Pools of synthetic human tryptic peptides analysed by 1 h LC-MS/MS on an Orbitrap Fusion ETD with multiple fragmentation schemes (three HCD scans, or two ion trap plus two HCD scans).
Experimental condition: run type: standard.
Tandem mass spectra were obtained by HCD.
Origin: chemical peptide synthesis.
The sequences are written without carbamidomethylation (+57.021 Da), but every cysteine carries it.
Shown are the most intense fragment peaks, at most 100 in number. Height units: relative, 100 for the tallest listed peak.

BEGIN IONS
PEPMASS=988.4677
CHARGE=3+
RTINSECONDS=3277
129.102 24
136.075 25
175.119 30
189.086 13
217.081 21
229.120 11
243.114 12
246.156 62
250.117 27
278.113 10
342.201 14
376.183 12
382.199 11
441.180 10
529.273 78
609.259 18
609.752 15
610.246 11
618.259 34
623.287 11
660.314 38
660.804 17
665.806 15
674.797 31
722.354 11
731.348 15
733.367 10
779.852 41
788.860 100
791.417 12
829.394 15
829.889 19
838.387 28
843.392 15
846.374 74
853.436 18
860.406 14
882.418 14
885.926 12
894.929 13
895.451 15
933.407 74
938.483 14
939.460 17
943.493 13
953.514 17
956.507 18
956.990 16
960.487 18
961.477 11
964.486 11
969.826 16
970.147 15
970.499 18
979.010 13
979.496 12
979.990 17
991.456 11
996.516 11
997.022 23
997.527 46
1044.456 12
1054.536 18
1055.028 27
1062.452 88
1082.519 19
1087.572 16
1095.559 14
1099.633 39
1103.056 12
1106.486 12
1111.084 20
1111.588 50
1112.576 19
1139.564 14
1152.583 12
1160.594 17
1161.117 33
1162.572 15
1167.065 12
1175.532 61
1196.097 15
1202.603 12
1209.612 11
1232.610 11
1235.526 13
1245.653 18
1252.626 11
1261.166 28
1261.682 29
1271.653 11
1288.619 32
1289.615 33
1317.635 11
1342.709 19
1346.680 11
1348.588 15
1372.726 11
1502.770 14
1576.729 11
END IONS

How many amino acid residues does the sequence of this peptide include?
26 residues in total.

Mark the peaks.
788.86 [b13^2], 1062.45 [y10], 529.27 [y5], 846.37 [y8], 933.41 [y9], 246.16 [y2], 1175.53 [y11], 779.85 [b13-H2O^2], 660.31 [y6], 618.26 [b10^2], 1289.62 [y12 isotope], 1288.62 [y12], 674.80 [b11^2], 175.12 [y1], 838.39 [b14^2], 217.08 [internal-ES], 829.89 [b14-NH3^2], 609.26 [b10-H2O^2], 665.81 [b11-H2O^2], 731.35 [b12^2], 1348.59 [b11], 609.75 [b10-NH3^2], 829.39 [b14-H2O^2], 843.39 [b7-NH3], 342.20 [internal-LLD], 860.41 [b7], 894.93 [b15^2], 1235.53 [b10], 189.09 [internal-ES-CO], 885.93 [b15-H2O^2], 1106.49 [b9], 1044.46 [y10-H2O], 1576.73 [b13], 991.46 [b8], 229.12 [internal-LD]

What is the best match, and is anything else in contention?
QMTRSQQMDELLDVLIESGEMPADAR (0.99)

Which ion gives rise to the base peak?
The signal at m/z 788.860 is annotated b13^2: the first 13 residues (QMTRSQQMDELLD), charge 2+.

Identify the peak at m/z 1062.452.
m/z 1062.452 = y10; the last 10 residues (ESGEMPADAR), charge 1+.

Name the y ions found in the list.
y1, y2, y5, y6, y8, y9, y10, y11 and y12.

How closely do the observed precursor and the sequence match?
Expected m/z 988.4684; deviation -0.7 ppm.